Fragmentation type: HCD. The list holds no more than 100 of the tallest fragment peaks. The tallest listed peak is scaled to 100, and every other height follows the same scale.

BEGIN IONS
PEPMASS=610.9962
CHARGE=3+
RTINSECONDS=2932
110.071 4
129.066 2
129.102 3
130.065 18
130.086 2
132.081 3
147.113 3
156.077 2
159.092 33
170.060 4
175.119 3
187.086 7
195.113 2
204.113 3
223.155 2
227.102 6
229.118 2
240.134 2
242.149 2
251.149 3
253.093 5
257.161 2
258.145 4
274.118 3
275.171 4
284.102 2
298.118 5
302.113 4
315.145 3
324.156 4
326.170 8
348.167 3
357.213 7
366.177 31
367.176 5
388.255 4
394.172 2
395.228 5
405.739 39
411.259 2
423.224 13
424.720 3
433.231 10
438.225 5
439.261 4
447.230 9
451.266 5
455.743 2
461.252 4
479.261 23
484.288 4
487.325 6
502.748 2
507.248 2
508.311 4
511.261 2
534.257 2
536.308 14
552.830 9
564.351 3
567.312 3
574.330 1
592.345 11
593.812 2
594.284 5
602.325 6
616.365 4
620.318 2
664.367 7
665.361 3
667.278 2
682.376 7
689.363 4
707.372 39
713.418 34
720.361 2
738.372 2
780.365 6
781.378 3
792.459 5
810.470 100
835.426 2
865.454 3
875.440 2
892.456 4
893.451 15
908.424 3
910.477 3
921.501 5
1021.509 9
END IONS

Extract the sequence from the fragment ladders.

The precursor has m/z 610.9962 and charge 3+, which gives a neutral mass of 1829.967 Da.

y ions read from the C-terminal end; the starting point is water plus a proton (19.018):
y1 147.113: +128.095 = K
y2 275.171: +128.058 = Q
y3 388.255: +113.084 = L/I
y4 487.325: +99.070 = V
y5 616.365: +129.040 = E
y6 713.418: +97.053 = P
y7 810.470: +97.052 = P
Going from the last y ion to the whole peptide (MH+): 1020.50 = an unassigned stretch

b ladder as read from the N-terminus, with a proton (1.007) as the base:
b2 229.118: +228.111 = a mass that would fit D + L/I, or E + V, or M + P
b3 366.177: +137.059 = H
b4 479.261: +113.084 = L/I
b5 592.345: +113.084 = L/I
b6 707.372: +115.027 = D
b7 893.451: +186.079 = W
b8 1021.509: +128.058 = Q

Result: {228.111}HLLDWQPPEVLQK, incomplete where a mass is shown. Mass does not tell L from I, so L stands for either.

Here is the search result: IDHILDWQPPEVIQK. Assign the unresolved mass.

228.111: ID, 228.111 by calculation
The whole peptide comes to 1829.968 Da, against 1829.967 measured.

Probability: 99%
Annotated peaks: 810.470 (y7); 405.739 (y7²⁺); 707.372 (b6); 713.418 (y6); 159.092 (Imm-W); 366.177 (b3); 479.261 (b4); 893.451 (b7); 536.308 (int PPEVI); 423.224 (int PPEV); 592.345 (b5); 447.230 (b7²⁺); 1021.509 (b8); 326.170 (int PEV); 664.367 (int PPEVIQ); 357.213 (y6²⁺); 227.102 (int PE); 487.325 (y4); 451.266 (a4); 921.501 (y8-NH3); 792.459 (y7-H2O); 438.225 (b7-H2O²⁺); 253.093 (int DH); 324.156 (int PPE); 689.363 (b6-H2O); 388.255 (y3); 302.113 (int DW); 275.171 (y2); 110.071 (Imm-H); 616.365 (y5); 461.252 (b4-H2O); 258.145 (y2-NH3); 865.454 (a7); 348.167 (b3-H2O); 251.149 (int HI); 147.113 (y1); 129.102 (y1-H2O); 274.118 (int DW-CO); 567.312 (int PEVIQ); 564.351 (a5); 315.145 (int WQ); 223.155 (int HI-CO); 240.134 (b4²⁺); 511.261 (b8²⁺); 875.440 (b7-H2O); 257.161 (y2-H2O); 195.113 (int PP); 242.149 (int IQ); 130.086 (y1-NH3); 620.318 (y10²⁺); 229.118 (b2); 502.748 (b8-NH3²⁺); 574.330 (b5-H2O)